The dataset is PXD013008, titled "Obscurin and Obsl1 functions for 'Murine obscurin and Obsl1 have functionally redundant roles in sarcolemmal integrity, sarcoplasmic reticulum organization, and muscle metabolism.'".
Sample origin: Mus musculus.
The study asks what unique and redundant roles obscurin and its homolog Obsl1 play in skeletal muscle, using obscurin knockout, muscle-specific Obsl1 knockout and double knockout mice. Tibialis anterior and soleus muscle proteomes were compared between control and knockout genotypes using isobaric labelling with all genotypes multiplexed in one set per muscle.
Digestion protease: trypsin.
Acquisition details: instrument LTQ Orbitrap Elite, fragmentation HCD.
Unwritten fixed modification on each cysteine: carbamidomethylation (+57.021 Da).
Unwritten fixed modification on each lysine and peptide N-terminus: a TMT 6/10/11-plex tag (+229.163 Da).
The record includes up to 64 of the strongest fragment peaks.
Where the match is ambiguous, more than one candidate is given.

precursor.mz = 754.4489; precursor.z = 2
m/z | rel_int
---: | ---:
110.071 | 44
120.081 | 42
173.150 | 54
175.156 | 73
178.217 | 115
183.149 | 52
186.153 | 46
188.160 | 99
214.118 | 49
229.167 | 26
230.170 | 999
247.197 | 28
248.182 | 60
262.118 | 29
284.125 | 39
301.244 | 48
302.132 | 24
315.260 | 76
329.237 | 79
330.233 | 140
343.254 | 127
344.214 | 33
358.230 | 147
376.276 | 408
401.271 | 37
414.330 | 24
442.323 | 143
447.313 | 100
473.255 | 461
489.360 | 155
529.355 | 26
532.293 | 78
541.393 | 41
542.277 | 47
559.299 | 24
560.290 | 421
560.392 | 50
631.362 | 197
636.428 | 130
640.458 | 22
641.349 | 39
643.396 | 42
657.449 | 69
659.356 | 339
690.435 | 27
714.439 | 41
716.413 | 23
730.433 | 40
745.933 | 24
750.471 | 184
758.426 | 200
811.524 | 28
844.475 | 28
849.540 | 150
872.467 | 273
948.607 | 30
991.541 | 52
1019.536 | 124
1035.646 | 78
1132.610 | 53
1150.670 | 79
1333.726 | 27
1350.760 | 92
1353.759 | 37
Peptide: QDSVVNFLK
Match confidence: 99%
Other possibilities: n/a
Mods: only the fixed ones
Molecular formula: C63[13C]8H116N14[15N]2O19
Monoisotopic mass: 1506.8812 Da
Intensity explained: 74%
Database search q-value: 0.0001
Fragment annotation:
y1	376.276
y2	489.360
y3	636.428
y4	750.471
y5	849.540
y6	948.607
y7	1035.646
y8	1150.670
b1	358.230
b2	473.255
b3	560.290
b4	659.356
b5	758.426
b6	872.467
b7	1019.536
b8	1132.610
b3-H2O	542.277
b4-H2O	641.349
a1	330.233
a3	532.293
a4	631.362
a5	730.433
a6	844.475
a7	991.541
precursor-NH3++	745.933
VN internal	214.118
NF internal	262.118
DSV-H2O internal	284.125
DSV internal	302.132
F immonium	120.081
whole tag	230.170